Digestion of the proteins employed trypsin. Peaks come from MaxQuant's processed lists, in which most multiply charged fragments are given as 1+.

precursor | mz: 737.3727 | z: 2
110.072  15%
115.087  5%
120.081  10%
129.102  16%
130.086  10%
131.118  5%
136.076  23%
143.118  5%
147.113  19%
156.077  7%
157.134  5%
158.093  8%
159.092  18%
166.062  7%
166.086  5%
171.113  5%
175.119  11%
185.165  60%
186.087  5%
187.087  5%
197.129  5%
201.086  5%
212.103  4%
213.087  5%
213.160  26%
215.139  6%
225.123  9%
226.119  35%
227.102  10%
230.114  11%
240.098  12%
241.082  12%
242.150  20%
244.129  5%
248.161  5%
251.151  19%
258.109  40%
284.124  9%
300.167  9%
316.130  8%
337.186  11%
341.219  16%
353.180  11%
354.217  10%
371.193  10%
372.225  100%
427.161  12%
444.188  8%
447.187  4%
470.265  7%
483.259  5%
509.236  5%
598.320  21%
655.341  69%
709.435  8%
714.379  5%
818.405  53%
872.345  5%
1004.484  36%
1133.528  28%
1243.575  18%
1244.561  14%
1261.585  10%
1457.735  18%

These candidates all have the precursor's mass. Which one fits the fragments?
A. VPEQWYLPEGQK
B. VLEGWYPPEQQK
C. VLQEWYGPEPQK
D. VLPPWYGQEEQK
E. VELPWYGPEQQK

VLQEWYGPEPQK (C).

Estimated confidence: high
Annotated peaks:
129.102	y1-H2O
130.086	y1-NH3
136.076	Imm-Y
147.113	y1
159.092	Imm-W
185.165	a2
213.160	b2
226.119	int(PQ)
227.102	int(PE)
230.114	int(QE-CO)
240.098	int(QE-H2O)
242.150	int(LQ)
258.109	int(QE)
284.124	int(GPE)
316.130	int(EW)
341.219	b3
353.180	int(LQE-H2O)
354.217	y3-H2O
371.193	int(LQE)
372.225	y3
444.188	int(QEW)
447.187	int(YGPE)
470.265	b4
483.259	y4-H2O
598.320	y5
655.341	y6
818.405	y7
1004.484	y8
1133.528	y9
1243.575	y10-H2O
1244.561	y10-NH3
1261.585	y10